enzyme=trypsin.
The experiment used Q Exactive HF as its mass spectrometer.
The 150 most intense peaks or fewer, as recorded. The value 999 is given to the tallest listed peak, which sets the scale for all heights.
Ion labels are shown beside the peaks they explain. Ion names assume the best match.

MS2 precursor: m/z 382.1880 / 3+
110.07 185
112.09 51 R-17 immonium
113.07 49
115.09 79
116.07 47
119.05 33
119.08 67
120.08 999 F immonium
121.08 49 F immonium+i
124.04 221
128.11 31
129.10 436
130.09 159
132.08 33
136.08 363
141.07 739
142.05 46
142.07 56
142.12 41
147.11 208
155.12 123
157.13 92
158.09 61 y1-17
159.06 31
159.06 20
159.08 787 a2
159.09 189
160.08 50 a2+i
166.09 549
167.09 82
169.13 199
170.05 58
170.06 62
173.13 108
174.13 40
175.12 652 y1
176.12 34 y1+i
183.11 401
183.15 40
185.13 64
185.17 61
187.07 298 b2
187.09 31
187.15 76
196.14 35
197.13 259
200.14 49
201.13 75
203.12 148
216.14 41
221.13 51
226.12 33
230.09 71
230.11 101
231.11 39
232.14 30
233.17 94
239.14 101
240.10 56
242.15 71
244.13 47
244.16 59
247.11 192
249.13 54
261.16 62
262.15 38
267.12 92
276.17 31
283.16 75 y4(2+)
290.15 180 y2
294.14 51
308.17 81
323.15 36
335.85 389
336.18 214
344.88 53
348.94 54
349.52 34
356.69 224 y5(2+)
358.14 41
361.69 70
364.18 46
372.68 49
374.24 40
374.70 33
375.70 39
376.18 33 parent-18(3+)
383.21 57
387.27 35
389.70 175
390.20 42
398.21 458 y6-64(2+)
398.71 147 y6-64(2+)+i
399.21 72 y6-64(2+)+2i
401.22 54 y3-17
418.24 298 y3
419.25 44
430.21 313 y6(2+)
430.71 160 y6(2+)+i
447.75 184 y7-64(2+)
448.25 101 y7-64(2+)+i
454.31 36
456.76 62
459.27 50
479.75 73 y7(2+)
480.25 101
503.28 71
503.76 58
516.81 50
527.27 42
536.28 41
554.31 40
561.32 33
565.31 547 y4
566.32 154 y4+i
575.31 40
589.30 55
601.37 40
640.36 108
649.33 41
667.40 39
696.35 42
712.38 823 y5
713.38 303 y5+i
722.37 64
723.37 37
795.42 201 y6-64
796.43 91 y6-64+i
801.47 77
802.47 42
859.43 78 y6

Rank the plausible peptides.
GEVM(ox)FFKDR
Est. probability: 99%

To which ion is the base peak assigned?
At m/z 120.08 the ion is F immonium, which denotes the immonium ion of phenylalanine.

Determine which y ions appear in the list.
y1, y2, y3, y4, y5, y6 and y7.

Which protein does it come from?
Interstitial collagenase (MMP1, P03956), residues 292 to 300.